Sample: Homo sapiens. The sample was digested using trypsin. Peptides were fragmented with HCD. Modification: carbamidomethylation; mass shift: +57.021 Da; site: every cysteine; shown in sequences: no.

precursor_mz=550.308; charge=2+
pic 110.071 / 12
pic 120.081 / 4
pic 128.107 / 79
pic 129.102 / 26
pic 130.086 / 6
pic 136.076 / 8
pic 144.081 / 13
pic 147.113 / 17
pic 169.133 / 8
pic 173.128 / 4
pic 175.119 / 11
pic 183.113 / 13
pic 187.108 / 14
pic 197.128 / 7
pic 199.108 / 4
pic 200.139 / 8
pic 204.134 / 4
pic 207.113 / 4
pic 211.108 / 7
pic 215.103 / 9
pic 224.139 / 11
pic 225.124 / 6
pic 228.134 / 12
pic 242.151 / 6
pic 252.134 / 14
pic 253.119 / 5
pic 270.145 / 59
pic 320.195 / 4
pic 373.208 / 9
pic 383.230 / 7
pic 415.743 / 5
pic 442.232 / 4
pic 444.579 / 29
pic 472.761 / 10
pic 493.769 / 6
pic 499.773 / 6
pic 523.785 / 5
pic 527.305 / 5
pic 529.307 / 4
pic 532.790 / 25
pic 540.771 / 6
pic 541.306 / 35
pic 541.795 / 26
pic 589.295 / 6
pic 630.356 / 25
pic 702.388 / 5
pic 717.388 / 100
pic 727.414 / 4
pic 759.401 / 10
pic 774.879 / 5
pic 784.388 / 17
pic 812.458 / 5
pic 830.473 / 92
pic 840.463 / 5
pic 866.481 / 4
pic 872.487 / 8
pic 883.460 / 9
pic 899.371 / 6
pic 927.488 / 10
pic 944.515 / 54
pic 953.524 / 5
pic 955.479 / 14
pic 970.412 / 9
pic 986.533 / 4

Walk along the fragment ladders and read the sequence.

Taking the precursor at m/z 550.308 with its charge of 2+, we get a neutral mass of 1098.601 Da.

The y-ion series, read from the C-terminus, with a start of 19.018 (water plus a proton):
y1 147.113: +128.095 = K
y3 373.208: +226.095 = a gap that could be E + P
y4 529.307: +156.099 = R
y5 630.356: +101.049 = T
y6 717.388: +87.032 = S
y7 830.473: +113.085 = L/I
y8 944.515: +114.042 = N
Going from the last y ion to the whole peptide (MH+): 155.09 = L/I with the terminal +42.01

Start at 1.007 (a proton) and follow the b series from the N-terminus:
b? 270.145: +269.138 = an open gap
b? 383.230: +113.085 = L/I
b? 727.414: +344.184 = an open gap
Subtract the last b ion from the whole peptide (MH+, less water): 354.18 = an open gap

So far the sequence reads (ac)-LNLSTR<226.095>K, with masses in place of the unread parts. L stands for leucine or isoleucine, which have the same mass.

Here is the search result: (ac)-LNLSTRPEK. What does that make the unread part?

Gap 226.095 -> PE (226.095)
Its calculated mass is 1098.603 Da, and the precursor gives 1098.601.

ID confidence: confident
Interpreted peaks: 128.11 -> a1, 129.10 -> y1-H2O, 130.09 -> y1-NH3, 147.11 -> y1, 200.14 -> int(NL-CO), 228.13 -> int(NL), 242.15 -> a2, 252.13 -> b2-H2O, 253.12 -> b2-NH3, 270.15 -> b2, 373.21 -> y3, 383.23 -> b3, 415.74 -> y7²⁺, 472.76 -> y8²⁺, 529.31 -> y4, 541.31 -> p-H2O²⁺, 541.80 -> p-NH3²⁺, 630.36 -> y5, 717.39 -> y6, 727.41 -> b6, 812.46 -> y7-H2O, 830.47 -> y7, 927.49 -> y8-NH3, 944.52 -> y8